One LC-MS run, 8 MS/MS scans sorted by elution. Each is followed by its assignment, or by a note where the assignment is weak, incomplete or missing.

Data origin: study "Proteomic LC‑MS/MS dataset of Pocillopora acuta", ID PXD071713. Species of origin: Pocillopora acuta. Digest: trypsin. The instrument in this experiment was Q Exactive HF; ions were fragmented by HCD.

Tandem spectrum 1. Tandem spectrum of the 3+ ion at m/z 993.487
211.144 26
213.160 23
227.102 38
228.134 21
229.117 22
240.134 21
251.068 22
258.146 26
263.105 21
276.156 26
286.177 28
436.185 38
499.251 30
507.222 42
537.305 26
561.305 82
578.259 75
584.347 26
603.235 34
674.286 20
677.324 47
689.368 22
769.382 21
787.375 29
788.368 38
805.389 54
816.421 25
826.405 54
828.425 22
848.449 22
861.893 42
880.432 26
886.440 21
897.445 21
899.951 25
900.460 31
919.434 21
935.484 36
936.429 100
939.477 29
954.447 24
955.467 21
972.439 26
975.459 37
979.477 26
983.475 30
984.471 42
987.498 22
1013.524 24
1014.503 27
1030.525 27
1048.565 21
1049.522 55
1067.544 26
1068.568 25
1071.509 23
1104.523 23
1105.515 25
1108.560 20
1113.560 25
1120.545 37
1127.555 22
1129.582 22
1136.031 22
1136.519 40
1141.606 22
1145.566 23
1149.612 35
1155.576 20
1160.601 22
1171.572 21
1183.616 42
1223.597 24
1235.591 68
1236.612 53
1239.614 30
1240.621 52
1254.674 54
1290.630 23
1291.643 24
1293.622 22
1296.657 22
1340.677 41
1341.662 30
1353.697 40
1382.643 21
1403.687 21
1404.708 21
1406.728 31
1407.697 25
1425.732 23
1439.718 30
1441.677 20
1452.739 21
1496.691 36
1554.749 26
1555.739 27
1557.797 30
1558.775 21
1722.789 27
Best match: IKDQVISGNLDAPEGGFDALMQVAAC(+57.02)EK picked at isotope +2
P(correct): 0.99
Also possible: none in contention
Neutral mass: 2977.439 Da (M+2 peak)
Fragment ions:
| m/z | ion |
|---|---|
| 258.146 | y2-H2O |
| 276.156 | y2 |
| 436.185 | y3 |
| 507.222 | y4 |
| 578.259 | y5 |
| 584.347 | b5 |
| 677.324 | y6 |
| 769.382 | b15(2+) |
| 787.375 | y7-H2O |
| 788.368 | y7-NH3 |
| 805.389 | y7 |
| 861.893 | y16(2+) |
| 936.429 | y8 |
| 955.467 | b19-H2O(2+) |
| 1049.522 | y9 |
| 1120.545 | y10 |
| 1183.616 | b11 |
| 1235.591 | y11 |
| 1254.674 | b12 |
| 1382.643 | y12 |
| 1496.691 | y14 |
| 1722.789 | y16 |

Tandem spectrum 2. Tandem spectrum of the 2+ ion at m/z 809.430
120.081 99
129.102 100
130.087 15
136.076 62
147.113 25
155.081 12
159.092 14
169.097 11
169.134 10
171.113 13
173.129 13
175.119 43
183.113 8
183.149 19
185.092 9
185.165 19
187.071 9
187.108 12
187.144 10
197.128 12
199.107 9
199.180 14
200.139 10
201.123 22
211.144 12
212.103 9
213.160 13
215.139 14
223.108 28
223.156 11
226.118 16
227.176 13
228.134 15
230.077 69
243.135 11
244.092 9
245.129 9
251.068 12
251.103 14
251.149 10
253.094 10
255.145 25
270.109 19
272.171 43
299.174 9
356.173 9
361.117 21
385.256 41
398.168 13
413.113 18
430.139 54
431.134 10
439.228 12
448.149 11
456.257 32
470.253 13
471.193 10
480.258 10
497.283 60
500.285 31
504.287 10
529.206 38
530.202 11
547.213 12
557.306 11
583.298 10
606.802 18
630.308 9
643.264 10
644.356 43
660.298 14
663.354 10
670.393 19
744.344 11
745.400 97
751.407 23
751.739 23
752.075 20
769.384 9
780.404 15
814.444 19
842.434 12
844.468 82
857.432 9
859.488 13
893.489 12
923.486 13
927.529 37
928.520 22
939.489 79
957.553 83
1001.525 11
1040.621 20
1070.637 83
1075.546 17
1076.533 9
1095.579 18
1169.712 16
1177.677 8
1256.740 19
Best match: DNMSVILVTFPGAPR picked at isotope +1
P(correct): 0.99
Also possible: none in contention
Neutral mass: 1616.845 Da (M+1 peak)
Fragment ions:
| m/z | ion |
|---|---|
| 120.081 | imm. F |
| 155.081 | internal-PG |
| 169.097 | internal-AP |
| 173.129 | internal-VT-CO |
| 175.119 | y1 |
| 183.113 | internal-VT-H2O |
| 185.165 | internal-VI-CO |
| 187.108 | internal-SV |
| 199.180 | internal-IL-CO |
| 201.123 | internal-VT |
| 213.160 | internal-VI |
| 226.118 | internal-PGA |
| 227.176 | internal-IL |
| 230.077 | b2 |
| 245.129 | internal-FP |
| 255.145 | y2-NH3 |
| 272.171 | y2 |
| 361.117 | b3 |
| 430.139 | b4-H2O |
| 448.149 | b4 |
| 480.258 | y5-NH3 |
| 497.283 | y5 |
| 529.206 | b5-H2O |
| 547.213 | b5 |
| 644.356 | y6 |
| 660.298 | b6 |
| 745.400 | y7 |
| 751.407 | y14(2+) |
| 844.468 | y8 |
| 957.553 | y9 |
| 1070.637 | y10 |
| 1169.712 | y11 |
| 1256.740 | y12 |

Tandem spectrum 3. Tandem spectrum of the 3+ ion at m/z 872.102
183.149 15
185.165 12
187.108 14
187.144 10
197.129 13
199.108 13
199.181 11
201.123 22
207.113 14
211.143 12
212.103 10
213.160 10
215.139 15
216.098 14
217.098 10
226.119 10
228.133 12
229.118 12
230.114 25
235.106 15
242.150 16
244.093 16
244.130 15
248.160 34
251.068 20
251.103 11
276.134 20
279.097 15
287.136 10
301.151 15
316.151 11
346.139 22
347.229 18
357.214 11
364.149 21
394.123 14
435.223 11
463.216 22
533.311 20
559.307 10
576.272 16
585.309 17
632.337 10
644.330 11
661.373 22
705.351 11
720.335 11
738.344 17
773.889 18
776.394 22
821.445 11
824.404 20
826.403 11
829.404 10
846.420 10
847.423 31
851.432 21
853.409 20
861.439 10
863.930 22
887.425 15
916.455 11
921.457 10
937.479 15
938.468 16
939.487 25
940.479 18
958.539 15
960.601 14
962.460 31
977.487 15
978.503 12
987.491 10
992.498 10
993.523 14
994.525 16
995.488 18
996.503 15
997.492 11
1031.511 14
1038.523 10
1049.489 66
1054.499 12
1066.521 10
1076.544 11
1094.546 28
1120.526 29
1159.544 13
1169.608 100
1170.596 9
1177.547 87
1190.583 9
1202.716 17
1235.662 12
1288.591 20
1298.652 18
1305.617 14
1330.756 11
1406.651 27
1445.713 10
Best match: FSEVFQISGVITQGASDADQWVTK picked at isotope +1
P(correct): 0.99
Also possible: none in contention
Neutral mass: 2613.284 Da (M+1 peak)
Fragment ions:
| m/z | ion |
|---|---|
| 185.165 | internal-VI-CO |
| 187.144 | internal-IT-CO |
| 197.129 | internal-IT-H2O |
| 201.123 | internal-IS |
| 207.113 | a2 |
| 212.103 | internal-TQ-H2O |
| 213.160 | internal-VI |
| 215.139 | internal-IT |
| 216.098 | internal-GAS |
| 217.098 | b2-H2O |
| 226.119 | internal-SGV-H2O |
| 229.118 | internal-EV |
| 230.114 | internal-TQ |
| 235.106 | b2 |
| 242.150 | internal-QI |
| 244.093 | internal-DQ |
| 244.130 | internal-SGV |
| 248.160 | y2 |
| 276.134 | internal-FQ |
| 287.136 | internal-TQG |
| 316.151 | internal-SEV |
| 346.139 | b3-H2O |
| 347.229 | y3 |
| 357.214 | internal-ISGV |
| 364.149 | b3 |
| 435.223 | a4 |
| 463.216 | b4 |
| 533.311 | y4 |
| 644.330 | y5-NH3 |
| 661.373 | y5 |
| 720.335 | b6-H2O |
| 738.344 | b6 |
| 776.394 | y6 |
| 829.404 | y7-H2O |
| 847.423 | y7 |
| 851.432 | b7 |
| 938.468 | b8 |
| 962.460 | y8 |
| 977.487 | b9-H2O |
| 995.488 | b9 |
| 1049.489 | y9 |
| 1076.544 | b10-H2O |
| 1094.546 | b10 |
| 1120.526 | y10 |
| 1159.544 | y11-H2O |
| 1177.547 | y11 |
| 1288.591 | y12-NH3 |
| 1305.617 | y12 |
| 1406.651 | y13 |

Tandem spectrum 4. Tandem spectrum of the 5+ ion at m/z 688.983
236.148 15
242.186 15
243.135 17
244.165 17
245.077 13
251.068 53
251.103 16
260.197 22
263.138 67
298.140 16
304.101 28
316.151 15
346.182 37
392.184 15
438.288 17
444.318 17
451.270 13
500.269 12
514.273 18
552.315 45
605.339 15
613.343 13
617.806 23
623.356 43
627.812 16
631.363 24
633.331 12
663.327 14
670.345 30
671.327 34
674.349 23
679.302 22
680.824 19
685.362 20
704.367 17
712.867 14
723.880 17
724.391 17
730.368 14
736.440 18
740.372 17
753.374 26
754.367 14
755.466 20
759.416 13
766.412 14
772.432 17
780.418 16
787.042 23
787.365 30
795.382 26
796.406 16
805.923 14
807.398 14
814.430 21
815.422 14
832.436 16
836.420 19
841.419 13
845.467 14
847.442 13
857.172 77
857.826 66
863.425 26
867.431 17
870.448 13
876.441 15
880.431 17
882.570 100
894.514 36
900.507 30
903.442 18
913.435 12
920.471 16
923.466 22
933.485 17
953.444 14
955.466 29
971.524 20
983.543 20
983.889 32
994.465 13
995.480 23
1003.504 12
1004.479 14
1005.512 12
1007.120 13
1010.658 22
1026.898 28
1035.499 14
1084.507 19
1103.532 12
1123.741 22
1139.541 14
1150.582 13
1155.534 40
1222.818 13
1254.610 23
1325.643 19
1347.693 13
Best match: VYVESYEPDESKHLLDAQIVLKPLLDIALK picked at isotope +2
P(correct): 0.90
Also possible: none in contention
Neutral mass: 3439.879 Da (M+2 peak)
Fragment ions:
| m/z | ion |
|---|---|
| 242.186 | y2-H2O |
| 260.197 | y2 |
| 263.138 | b2 |
| 444.318 | y4 |
| 857.172 | y23(3+) |
| 882.570 | y8 |
| 983.543 | y26(3+) |
| 1007.120 | y18(2+) |
| 1010.658 | y9 |
| 1123.741 | y10 |
| 1222.818 | y11 |

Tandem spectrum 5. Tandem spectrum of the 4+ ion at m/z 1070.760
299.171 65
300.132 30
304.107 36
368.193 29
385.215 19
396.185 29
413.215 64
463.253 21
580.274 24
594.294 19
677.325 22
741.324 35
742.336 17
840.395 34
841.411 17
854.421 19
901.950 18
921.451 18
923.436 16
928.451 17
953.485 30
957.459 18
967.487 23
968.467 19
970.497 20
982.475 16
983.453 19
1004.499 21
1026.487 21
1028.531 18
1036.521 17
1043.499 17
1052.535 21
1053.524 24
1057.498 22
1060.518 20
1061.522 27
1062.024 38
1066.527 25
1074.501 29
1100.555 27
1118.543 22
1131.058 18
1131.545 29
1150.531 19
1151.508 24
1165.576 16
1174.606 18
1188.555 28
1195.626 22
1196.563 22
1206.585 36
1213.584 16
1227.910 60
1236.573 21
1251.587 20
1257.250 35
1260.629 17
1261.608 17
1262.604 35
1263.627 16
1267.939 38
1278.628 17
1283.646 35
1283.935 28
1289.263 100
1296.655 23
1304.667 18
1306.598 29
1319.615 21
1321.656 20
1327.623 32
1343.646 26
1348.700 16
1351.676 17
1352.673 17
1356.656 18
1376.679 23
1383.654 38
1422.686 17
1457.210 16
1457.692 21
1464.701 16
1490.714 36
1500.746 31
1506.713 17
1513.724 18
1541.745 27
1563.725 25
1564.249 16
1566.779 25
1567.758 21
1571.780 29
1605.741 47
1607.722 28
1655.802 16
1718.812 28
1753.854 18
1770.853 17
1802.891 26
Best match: LGQNPSPSELEDLIRDVDADNSGHIDFNEFLVM(+15.99)MSQTK picked at isotope +2
P(correct): 0.80
Also possible: LGQNPSPSELEDLIRDVDADNSGHIDFNEFLVMM(+15.99)SQTK picked at isotope +2 0.10
Neutral mass: 4279.011 Da (M+2 peak)
Fragment ions under the best match:
| m/z | ion |
|---|---|
| 299.171 | b3 |
| 300.132 | internal-GQN |
| 396.185 | b4-NH3 |
| 413.215 | b4 |
| 463.253 | y4 |
| 580.274 | b6-NH3 |
| 594.294 | y5 |
| 677.325 | b7-NH3 |
| 741.324 | y6 |
| 840.395 | y7 |
| 928.451 | y15(2+) |
| 953.485 | y8 |
| 1004.499 | y26(3+) |
| 1057.498 | y18(2+) |
| 1074.501 | b20-NH3(2+) |
| 1100.555 | y9 |
| 1131.058 | b21-H2O(2+) |
| 1131.545 | b21-NH3(2+) |
| 1150.531 | y20(2+) |
| 1227.910 | y32(3+) |
| 1289.263 | y34(3+) |
| 1343.646 | y11 |
| 1490.714 | y12 |
| 1541.745 | y13-CH4SO |
| 1563.725 | y27(2+) |
| 1605.741 | y13 |
| 1718.812 | y14 |

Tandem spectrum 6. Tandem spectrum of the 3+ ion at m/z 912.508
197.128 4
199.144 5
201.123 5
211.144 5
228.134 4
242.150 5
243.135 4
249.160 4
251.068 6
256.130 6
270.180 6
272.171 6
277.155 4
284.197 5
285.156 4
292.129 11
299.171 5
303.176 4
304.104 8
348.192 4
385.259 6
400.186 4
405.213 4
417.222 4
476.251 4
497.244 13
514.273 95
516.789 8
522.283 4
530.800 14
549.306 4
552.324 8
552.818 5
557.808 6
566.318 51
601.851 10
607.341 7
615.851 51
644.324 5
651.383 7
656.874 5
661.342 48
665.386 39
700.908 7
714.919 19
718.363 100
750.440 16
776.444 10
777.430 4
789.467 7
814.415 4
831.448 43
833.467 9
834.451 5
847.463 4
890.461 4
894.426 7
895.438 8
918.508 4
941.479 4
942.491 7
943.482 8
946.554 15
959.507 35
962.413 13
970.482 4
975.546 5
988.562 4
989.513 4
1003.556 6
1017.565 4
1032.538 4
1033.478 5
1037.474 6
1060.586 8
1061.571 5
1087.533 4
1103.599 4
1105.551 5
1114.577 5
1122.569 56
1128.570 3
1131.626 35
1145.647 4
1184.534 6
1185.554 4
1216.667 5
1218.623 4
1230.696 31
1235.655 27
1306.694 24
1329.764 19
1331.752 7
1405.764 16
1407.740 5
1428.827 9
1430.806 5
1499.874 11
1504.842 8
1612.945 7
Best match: VALQHNLGLGGAVVVALYQLGFPNQR picked at isotope +1
P(correct): 0.99
Also possible: none in contention
Neutral mass: 2734.502 Da (M+1 peak)
Fragment ions:
| m/z | ion |
|---|---|
| 199.144 | internal-VV |
| 228.134 | internal-NL |
| 242.150 | internal-LQ |
| 249.160 | internal-LY-CO |
| 270.180 | internal-AVV |
| 277.155 | internal-LY |
| 284.197 | b3 |
| 285.156 | internal-NLG |
| 292.129 | internal-YQ |
| 299.171 | internal-QLG |
| 303.176 | y2 |
| 348.192 | internal-ALY |
| 405.213 | internal-LYQ |
| 417.222 | y3 |
| 476.251 | internal-ALYQ |
| 497.244 | y4-NH3 |
| 514.273 | y4 |
| 522.283 | b11-NH3(2+) |
| 530.800 | b11(2+) |
| 549.306 | b5 |
| 557.808 | b12-NH3(2+) |
| 566.318 | b12(2+) |
| 607.341 | b13-NH3(2+) |
| 615.851 | b13(2+) |
| 644.324 | y5-NH3 |
| 656.874 | b14-NH3(2+) |
| 661.342 | y5 |
| 665.386 | b14(2+) |
| 714.919 | b15(2+) |
| 718.363 | y6 |
| 750.440 | b16(2+) |
| 776.444 | b7 |
| 814.415 | y7-NH3 |
| 831.448 | y7 |
| 833.467 | b8 |
| 942.491 | y8-NH3 |
| 946.554 | b9 |
| 959.507 | y8 |
| 1003.556 | b10 |
| 1060.586 | b11 |
| 1105.551 | y9-NH3 |
| 1122.569 | y9 |
| 1131.626 | b12 |
| 1216.667 | b24(2+) |
| 1218.623 | y10-NH3 |
| 1230.696 | b13 |
| 1235.655 | y10 |
| 1306.694 | y11 |
| 1329.764 | b14 |
| 1405.764 | y12 |
| 1428.827 | b15 |
| 1499.874 | b16 |
| 1504.842 | y13 |
| 1612.945 | b17 |

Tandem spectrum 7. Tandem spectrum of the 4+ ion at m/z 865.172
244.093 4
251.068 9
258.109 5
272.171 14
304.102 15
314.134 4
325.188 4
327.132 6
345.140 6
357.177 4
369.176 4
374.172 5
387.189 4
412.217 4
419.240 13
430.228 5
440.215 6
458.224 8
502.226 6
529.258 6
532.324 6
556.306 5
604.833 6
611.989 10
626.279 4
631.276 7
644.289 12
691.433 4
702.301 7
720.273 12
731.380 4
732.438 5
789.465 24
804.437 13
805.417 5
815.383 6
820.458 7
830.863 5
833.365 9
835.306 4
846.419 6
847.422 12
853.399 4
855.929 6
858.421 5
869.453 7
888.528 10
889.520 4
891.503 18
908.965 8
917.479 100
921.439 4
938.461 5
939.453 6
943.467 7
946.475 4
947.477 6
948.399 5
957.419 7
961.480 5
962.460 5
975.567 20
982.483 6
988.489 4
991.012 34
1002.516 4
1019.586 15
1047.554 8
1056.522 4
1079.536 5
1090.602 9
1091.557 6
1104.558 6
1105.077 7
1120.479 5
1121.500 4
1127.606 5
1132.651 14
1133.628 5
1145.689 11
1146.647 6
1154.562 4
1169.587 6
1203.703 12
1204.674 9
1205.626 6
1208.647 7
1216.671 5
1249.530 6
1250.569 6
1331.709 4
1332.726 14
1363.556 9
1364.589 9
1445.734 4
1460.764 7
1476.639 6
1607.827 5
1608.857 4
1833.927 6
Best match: AADSLADPSEYENLFPEFQEALQAEQFLKR picked at isotope +1
P(correct): 0.90
Also possible: AADSLADPSEYEN(+0.98)LFPEFQEALQAEQFLKR 0.05
Neutral mass: 3456.659 Da (M+1 peak)
Fragment ions under the best match:
| m/z | ion |
|---|---|
| 244.093 | internal-EN |
| 258.109 | b3 |
| 314.134 | internal-PSE |
| 327.132 | b4-H2O |
| 345.140 | b4 |
| 357.177 | internal-ENL |
| 374.172 | internal-FPE |
| 387.189 | internal-ADSL |
| 430.228 | a5 |
| 440.215 | b5-H2O |
| 458.224 | b5 |
| 502.226 | internal-PEFQ |
| 529.258 | b6 |
| 611.989 | y15(3+) |
| 626.279 | b7-H2O |
| 631.276 | internal-PEFQE |
| 644.289 | b7 |
| 691.433 | y5 |
| 804.437 | y13(2+) |
| 820.458 | y6 |
| 891.503 | y7 |
| 908.965 | y15-NH3(2+) |
| 917.479 | y15(2+) |
| 938.461 | y23(3+) |
| 957.419 | b10 |
| 982.483 | y16-NH3(2+) |
| 991.012 | y16(2+) |
| 1047.554 | y17(2+) |
| 1104.558 | y18(2+) |
| 1120.479 | b11 |
| 1132.651 | y9 |
| 1203.703 | y10 |
| 1249.530 | b12 |
| 1332.726 | y11 |
| 1363.556 | b13 |
| 1460.764 | y12 |
| 1476.639 | b14 |
| 1607.827 | y13 |
| 1833.927 | y15 |

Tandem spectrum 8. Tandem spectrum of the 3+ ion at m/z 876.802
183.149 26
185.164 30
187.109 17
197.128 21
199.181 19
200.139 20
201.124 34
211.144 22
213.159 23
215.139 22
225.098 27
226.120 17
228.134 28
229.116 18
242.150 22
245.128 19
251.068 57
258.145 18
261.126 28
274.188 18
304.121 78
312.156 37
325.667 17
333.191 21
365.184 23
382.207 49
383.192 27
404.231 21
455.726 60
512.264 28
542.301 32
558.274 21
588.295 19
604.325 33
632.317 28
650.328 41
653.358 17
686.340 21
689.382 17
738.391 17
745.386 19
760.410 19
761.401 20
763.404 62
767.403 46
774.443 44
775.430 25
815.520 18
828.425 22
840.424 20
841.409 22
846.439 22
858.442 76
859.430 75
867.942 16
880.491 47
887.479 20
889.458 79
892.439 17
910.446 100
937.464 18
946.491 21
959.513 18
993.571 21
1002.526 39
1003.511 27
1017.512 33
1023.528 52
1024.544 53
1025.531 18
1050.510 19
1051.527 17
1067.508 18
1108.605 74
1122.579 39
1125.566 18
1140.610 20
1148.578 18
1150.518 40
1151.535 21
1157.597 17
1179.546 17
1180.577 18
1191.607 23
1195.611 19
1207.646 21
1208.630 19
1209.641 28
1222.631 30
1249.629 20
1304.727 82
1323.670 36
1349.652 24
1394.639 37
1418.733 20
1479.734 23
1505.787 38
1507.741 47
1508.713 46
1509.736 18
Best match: HSPNTILM(+15.99)IVSNPVDILTYVAWK picked at isotope +1
P(correct): 0.99
Also possible: none in contention
Neutral mass: 2627.384 Da (M+1 peak)
Fragment ions:
| m/z | ion |
|---|---|
| 225.098 | b2 |
| 312.156 | internal-PVD |
| 325.667 | b6(2+) |
| 333.191 | y2 |
| 382.207 | b7(2+) |
| 404.231 | y3 |
| 455.726 | b8(2+) |
| 512.264 | b9(2+) |
| 632.317 | b6-H2O |
| 650.328 | b6 |
| 745.386 | b7-H2O |
| 760.410 | b14(2+) |
| 763.404 | b7 |
| 767.403 | y6 |
| 880.491 | y7 |
| 892.439 | b8-H2O |
| 910.446 | b8 |
| 993.571 | y8 |
| 1023.528 | b9 |
| 1108.605 | y9 |
| 1122.579 | b10 |
| 1191.607 | b11-H2O |
| 1209.641 | b11 |
| 1304.727 | y11 |
| 1323.670 | b12 |
| 1505.787 | y13 |